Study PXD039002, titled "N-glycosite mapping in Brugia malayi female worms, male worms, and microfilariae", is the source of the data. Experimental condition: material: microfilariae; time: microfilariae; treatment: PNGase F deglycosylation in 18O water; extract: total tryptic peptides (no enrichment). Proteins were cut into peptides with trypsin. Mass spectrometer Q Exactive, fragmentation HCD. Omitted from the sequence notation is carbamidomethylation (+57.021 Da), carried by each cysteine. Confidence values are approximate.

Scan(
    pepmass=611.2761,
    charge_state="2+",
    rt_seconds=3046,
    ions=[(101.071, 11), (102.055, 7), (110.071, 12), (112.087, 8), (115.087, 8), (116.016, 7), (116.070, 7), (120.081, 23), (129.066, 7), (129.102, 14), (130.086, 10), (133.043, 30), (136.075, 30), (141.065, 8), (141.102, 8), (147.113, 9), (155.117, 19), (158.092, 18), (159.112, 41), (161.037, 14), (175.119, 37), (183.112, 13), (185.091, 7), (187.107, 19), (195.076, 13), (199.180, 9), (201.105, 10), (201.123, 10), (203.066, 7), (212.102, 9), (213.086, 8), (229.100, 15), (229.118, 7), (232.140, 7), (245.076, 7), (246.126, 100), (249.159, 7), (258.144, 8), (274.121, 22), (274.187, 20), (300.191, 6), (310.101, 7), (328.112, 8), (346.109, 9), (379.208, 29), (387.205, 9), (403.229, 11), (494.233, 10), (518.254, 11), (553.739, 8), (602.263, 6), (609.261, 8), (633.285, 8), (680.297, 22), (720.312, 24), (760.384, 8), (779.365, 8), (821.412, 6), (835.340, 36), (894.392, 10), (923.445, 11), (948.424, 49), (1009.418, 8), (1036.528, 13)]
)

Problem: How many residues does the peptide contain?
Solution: 10 residues.

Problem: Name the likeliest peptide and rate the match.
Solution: CLLDSDDEVR, high

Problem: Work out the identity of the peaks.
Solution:
175.119 → y1
274.187 → y2
403.229 → y3
518.254 → y4
633.285 → y5
720.312 → y6
835.340 → y7
948.424 → y8
274.121 → b2
387.205 → b3
158.092 → y1-NH3
133.043 → a1
246.126 → a2
602.263 → parent-H2O^2+
201.123 → internal LD-CO
203.066 → internal DS
229.118 → internal LD
245.076 → internal DE
102.055 → E immonium
112.087 → R-NH3 immonium

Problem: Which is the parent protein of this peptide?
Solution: Gamma-coat protein (bma-copg-1, A0A0H5S9F9), residues 526 to 535 (not unique: other genes encoding it, 1).

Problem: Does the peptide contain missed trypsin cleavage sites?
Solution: The peptide contains none.

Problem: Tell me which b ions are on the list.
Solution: b2 and b3.

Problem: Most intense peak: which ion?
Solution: The ion observed at m/z 246.126 is a2. It represents the first 2 residues (CL), charge 1+, minus CO.